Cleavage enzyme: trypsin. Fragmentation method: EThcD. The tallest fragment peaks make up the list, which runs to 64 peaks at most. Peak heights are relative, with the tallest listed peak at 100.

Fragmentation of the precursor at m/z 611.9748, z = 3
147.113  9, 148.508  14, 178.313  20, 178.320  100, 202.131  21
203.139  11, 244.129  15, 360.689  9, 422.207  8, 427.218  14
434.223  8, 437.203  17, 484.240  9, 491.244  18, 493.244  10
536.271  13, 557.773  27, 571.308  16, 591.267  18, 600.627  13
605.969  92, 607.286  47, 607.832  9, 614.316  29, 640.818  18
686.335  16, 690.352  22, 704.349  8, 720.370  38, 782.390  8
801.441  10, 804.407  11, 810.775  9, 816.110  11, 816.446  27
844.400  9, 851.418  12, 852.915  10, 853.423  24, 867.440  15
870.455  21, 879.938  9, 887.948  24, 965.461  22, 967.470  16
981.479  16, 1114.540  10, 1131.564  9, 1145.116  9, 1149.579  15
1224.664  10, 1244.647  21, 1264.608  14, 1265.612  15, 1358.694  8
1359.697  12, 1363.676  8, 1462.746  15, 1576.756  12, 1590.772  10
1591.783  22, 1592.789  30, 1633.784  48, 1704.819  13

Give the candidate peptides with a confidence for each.
EPEVVDLANFLNAM(+15.99)GAK
Confidence in the match: very high
Also possible: none close

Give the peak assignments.
  605.97 prec-H2O+++
  1633.78 c15
  607.29 y6
  720.37 y7
  1592.79 z15+H
  853.42 b8
  1591.78 z15
  965.46 z9
  690.35 y13++
  870.46 c8
  1244.65 c11
  202.13 z2
  591.27 z6
  640.82 y12++
  491.24 y9++
  437.20 b4-H2O
  686.34 c6
  981.48 y9
  967.47 b9
  571.31 c5
  1462.75 z14
  867.44 y8
  244.13 c2
  1265.61 z12+H
  1149.58 z11
  1264.61 z12
  536.27 b5-H2O
  1704.82 c16
  1576.76 c14
  851.42 z8
  1359.70 c12 13C
  804.41 y15++
  203.14 z2+H
  493.24 y5
  1590.77 y15-NH3
  1114.54 b10
  360.69 y7++
  147.11 y1
  1131.56 c10
  434.22 y8++
  1363.68 z13
  782.39 b7
  704.35 z7
  1358.69 c12
  422.21 y4